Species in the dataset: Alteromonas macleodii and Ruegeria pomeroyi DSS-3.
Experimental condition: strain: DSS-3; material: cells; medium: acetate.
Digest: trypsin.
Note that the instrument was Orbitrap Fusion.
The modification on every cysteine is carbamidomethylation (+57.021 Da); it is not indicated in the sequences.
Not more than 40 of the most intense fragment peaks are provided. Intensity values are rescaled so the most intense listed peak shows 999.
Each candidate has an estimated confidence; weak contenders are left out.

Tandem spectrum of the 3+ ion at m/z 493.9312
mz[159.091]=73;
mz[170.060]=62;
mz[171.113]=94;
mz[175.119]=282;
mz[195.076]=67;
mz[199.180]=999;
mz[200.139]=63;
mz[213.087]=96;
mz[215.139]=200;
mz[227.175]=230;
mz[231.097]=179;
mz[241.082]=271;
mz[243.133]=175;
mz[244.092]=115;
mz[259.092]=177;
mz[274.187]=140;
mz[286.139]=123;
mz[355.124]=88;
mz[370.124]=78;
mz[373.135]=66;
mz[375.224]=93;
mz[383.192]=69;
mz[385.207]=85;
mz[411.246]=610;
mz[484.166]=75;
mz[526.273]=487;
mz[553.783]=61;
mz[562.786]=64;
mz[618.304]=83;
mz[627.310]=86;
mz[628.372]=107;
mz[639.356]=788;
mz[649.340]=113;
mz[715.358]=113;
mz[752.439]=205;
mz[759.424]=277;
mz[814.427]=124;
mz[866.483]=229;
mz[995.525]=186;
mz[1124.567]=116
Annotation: y1 at 175.119, a2 at 199.180, internal LE-CO at 215.139, b2 at 227.175, internal EE-CO at 231.097, internal EE-H2O at 241.082, internal LE at 243.133, internal EN at 244.092, internal EE at 259.092, y2 at 274.187, internal EEN-H2O at 355.124, internal EEN at 373.135, y3 at 411.246, y4 at 526.273, y9-H2O++ at 553.783, y9++ at 562.786, y10-H2O++ at 618.304, y10++ at 627.310, y5 at 639.356, y6 at 752.439, y7 at 866.483, y8 at 995.525, y9 at 1124.567
Peptide candidates: {"ILEEENILDHVR": "toss-up", "ILEEENIIDHVR": "toss-up"}
I/L variants: identical fragment masses.